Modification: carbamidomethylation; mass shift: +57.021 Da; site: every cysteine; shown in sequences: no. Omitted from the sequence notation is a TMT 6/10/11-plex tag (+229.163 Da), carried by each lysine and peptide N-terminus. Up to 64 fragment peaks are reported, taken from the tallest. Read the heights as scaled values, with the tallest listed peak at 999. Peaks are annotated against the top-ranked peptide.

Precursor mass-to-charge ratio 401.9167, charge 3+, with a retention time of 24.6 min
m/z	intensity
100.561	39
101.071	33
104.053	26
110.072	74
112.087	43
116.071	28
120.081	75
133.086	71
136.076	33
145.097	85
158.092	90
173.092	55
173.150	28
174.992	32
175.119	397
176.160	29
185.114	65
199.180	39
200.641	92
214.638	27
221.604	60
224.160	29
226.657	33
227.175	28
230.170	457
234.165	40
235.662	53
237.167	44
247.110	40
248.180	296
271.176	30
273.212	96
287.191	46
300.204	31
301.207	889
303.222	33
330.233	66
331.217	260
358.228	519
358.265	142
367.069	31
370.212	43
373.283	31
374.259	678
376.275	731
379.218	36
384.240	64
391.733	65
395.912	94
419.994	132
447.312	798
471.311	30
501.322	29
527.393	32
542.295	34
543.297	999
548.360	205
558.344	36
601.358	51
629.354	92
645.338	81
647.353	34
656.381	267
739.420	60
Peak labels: 376.275 (y1 +K); 447.312 (y2 +A); 224.160 (y2++); 548.360 (y3 +T); 331.217 (b1 +T); 543.297 (b3 +PD); 656.381 (b4 +L); 358.265 (y1-H2O); 739.420 (b5-H2O); 303.222 (a1); 395.912 (prec-H2O+++); 230.170 (whole tag)
Hits:
1. TPDLTAK, high
Chemical formula: C48[13C]8H96N10[15N]2O16
Theoretical neutral mass: 1202.7276 Da
Precursor mass error: +0.5 ppm
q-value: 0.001
Protein match: Large ribosomal subunit protein uL11 (rplK, A0A6P1ZJY9)
Residues: 113-119
Precursor neutral mass: 1202.728 Da
Order not shown by the fragments: P2-D3

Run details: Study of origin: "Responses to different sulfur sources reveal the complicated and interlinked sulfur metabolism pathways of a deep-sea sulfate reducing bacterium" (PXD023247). Sampled organism(s): Oceanidesulfovibrio marinus. Recorded for this sample: run type: fraction series; strain: CS1; material: cells. Digestion enzyme: trypsin. Instrument: Q Exactive Plus; fragmentation: HCD.